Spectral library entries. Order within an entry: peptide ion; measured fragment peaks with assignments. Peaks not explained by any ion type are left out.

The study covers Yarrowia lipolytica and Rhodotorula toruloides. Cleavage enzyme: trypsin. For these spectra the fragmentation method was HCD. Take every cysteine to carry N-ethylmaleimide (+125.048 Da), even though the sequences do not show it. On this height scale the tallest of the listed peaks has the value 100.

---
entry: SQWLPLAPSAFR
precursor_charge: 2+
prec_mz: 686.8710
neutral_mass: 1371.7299
mz: [120.080,159.090,175.118,183.148,199.068,211.143,216.096,272.173,282.178,300.170,374.182,385.149,402.176,429.744,487.264,497.247,498.238,515.260,577.309,648.343,761.431,858.482,971.563,1157.644]
intensity: [3,7,3,9,2,7,23,4,2,2,2,3,33,6,3,2,2,8,8,5,3,100,10,16]
ion: ["imm F","imm W","y1","int. LP-CO","b2-NH3","int. LP","b2","int. WL-CO","int. PLA","int. WL","a3","b3-NH3","b3","y8²⁺","a4","b4-H2O","b4-NH3","b4","y5","y6","y7","y8","y9","y10"]
Confidence: confident, 99%

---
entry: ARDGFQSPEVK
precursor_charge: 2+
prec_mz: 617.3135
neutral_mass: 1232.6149
mz: [129.101,130.085,147.111,199.105,201.122,211.117,227.101,228.144,228.168,229.117,246.180,314.133,326.168,343.171,381.681,430.207,472.275,485.718,494.726,544.260,547.263,559.307,608.309,608.803,675.320,734.354,744.344,762.352,891.455,971.425,988.447,1006.480,1059.517,1087.517]
intensity: [17,11,31,2,3,12,10,13,5,3,34,4,7,57,4,9,24,5,16,6,3,10,14,5,17,7,10,35,59,3,100,21,12,32]
ion: ["y1-H2O","y1-NH3","y1","int. PE-CO","int. EV-CO","b2-NH3","int. PE","b2","y2-H2O","int. EV","y2","int. SPE","int. PEV","b3","b7²⁺","b8²⁺","y4","b9-H2O²⁺","b9²⁺","b10²⁺","b5","y5","prec-H2O²⁺","prec-NH3²⁺","b6","a7","b7-H2O","b7","y8","b9-NH3","b9","y9","a10","b10"]
Confidence: confident, 99%